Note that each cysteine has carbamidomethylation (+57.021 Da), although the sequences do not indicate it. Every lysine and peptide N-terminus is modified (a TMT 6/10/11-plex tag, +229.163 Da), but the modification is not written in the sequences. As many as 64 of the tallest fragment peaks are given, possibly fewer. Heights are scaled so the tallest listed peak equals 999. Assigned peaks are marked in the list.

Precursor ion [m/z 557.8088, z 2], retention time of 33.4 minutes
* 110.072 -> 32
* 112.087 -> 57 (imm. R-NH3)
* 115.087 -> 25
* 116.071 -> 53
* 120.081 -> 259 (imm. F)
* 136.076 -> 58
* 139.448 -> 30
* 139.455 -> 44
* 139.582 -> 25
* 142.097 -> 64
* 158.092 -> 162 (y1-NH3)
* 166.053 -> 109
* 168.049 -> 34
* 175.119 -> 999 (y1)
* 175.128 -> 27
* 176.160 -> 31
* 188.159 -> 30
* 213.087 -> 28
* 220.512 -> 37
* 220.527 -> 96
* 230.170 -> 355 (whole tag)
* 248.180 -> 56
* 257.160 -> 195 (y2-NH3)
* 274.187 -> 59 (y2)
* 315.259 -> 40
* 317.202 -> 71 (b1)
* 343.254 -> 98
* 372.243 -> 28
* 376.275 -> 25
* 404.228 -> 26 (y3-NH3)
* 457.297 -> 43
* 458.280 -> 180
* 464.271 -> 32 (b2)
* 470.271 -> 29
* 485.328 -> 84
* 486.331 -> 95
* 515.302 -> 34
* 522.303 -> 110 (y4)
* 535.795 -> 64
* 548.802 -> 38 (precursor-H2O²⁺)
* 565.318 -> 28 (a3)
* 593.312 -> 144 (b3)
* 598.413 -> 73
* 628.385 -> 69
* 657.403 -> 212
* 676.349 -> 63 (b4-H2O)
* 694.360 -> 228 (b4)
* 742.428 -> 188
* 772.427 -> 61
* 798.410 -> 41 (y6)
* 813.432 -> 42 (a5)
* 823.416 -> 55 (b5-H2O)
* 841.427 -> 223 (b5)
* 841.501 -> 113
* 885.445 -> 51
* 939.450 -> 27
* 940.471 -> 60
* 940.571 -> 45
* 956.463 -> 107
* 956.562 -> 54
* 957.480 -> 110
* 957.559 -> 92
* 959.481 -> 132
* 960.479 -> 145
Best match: SFETFVR [0.99]
PTMs: only the fixed ones; Calculated mass: 1113.6021 Da; Share of listed intensity explained: 51%; Backbone bonds with an ion: 6 of 6; From protein: Adenylosuccinate lyase (DQK91_03255, A0A6P1ZMV8); Observed mass: 1113.603 Da; Residues whose order the peaks leave open: none
Likely interfering peptide: LDGINVVR (2+), giving 458.280 -> b2, 515.302 -> b3, 628.385 -> b4, 657.403 -> y6, 742.428 -> b5, 772.427 -> y7, 841.501 -> b6, 940.571 -> b7

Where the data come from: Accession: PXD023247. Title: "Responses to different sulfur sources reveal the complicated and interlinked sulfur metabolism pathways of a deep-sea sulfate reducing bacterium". Derived from Oceanidesulfovibrio marinus. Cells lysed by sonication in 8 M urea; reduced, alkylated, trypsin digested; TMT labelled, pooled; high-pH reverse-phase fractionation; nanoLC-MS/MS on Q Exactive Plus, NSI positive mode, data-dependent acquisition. The sample: run type: fraction series; strain: CS1; material: cells. Enzyme: trypsin. Mass spectrometer: Q Exactive Plus. Fragmentation method: HCD.